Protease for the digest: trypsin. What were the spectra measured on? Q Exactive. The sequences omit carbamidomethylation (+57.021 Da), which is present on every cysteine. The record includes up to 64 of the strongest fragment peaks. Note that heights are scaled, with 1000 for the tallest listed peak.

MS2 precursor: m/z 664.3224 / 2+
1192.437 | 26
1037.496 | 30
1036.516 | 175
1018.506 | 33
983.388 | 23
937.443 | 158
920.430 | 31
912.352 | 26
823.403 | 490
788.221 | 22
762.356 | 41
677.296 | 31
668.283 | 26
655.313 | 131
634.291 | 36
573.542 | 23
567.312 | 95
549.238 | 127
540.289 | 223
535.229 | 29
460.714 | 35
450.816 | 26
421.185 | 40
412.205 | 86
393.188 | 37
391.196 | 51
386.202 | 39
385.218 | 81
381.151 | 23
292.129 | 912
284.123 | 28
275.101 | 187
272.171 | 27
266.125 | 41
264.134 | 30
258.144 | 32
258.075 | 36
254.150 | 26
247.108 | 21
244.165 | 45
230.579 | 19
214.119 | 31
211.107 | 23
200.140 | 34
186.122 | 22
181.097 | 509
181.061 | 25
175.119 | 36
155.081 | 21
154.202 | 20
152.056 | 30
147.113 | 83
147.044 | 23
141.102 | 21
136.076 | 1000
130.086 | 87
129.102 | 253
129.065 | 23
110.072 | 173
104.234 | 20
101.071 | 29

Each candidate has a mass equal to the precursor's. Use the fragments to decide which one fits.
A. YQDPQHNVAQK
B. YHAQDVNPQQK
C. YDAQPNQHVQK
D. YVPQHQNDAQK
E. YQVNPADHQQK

E fits best.

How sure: confident
Marked peaks: 101.07 is imm. Q | 110.07 is imm. H | 129.10 is y1-H2O | 130.09 is y1-NH3 | 136.08 is imm. Y | 147.11 is y1 | 186.12 is int VN-CO | 214.12 is int VN | 258.14 is y2-NH3 | 264.13 is a2 | 266.13 is int HQ | 275.10 is b2-NH3 | 284.12 is int PAD | 292.13 is b2 | 381.15 is int DHQ | 385.22 is y3-H2O | 386.20 is y3-NH3 | 391.20 is b3 | 412.21 is y7++ | 421.19 is int PADH | 460.71 is y8-NH3++ | 540.29 is y4 | 549.24 is int PADHQ | 655.31 is y5 | 677.30 is int PADHQQ | 823.40 is y7 | 920.43 is y8-NH3 | 937.44 is y8 | 1018.51 is y9-H2O | 1036.52 is y9